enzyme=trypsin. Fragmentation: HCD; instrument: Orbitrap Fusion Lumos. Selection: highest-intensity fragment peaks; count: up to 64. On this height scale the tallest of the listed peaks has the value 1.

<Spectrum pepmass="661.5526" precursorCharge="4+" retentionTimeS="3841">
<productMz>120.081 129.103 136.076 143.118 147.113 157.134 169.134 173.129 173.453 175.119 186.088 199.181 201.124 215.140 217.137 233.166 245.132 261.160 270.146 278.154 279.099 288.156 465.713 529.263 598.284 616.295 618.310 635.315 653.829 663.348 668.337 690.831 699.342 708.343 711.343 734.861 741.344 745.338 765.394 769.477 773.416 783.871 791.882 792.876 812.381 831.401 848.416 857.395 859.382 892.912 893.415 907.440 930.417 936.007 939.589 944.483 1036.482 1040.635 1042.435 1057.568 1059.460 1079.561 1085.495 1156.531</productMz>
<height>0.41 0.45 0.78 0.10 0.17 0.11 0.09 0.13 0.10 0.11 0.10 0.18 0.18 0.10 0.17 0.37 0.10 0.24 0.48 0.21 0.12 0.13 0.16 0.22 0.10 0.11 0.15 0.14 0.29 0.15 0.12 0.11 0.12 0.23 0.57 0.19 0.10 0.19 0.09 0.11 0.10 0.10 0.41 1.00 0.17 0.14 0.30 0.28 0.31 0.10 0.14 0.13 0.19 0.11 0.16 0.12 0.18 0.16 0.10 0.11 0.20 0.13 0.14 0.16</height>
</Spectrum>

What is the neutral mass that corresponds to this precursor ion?
(m/z − 1.00728) × 4 = 2642.181 Da.

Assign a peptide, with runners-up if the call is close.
{"DKGDLSENAEYDAAKEAQGMLEMK": "firm, 99%"}

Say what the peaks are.
129.10 y1-H2O; 136.08 imm. Y; 147.11 y1; 173.13 int(LS-CO); 186.09 int(NA); 201.12 int(LS); 217.14 int(ML-CO); 245.13 int(ML); 278.15 y2; 279.10 int(YD); 465.71 b9^2+; 529.26 b5; 598.28 b6-H2O; 616.30 b6; 618.31 y11^2+; 653.83 y12^2+; 708.34 y6; 711.34 y13^2+; 745.34 b7; 783.87 y14-H2O^2+; 792.88 y14^2+; 857.40 y15^2+; 859.38 b8; 892.91 y16^2+; 893.42 y16^2+ isotope; 907.44 y8; 930.42 b9; 1036.48 y9; 1042.44 b10-NH3; 1059.46 b10
Probable second peptide in the scan: SSLLNAQLAC(cam)IANWHER [z=3] - 175.12 y1; 288.16 b3; 741.34 y5; 812.38 y6; 1085.50 y8; 1156.53 y9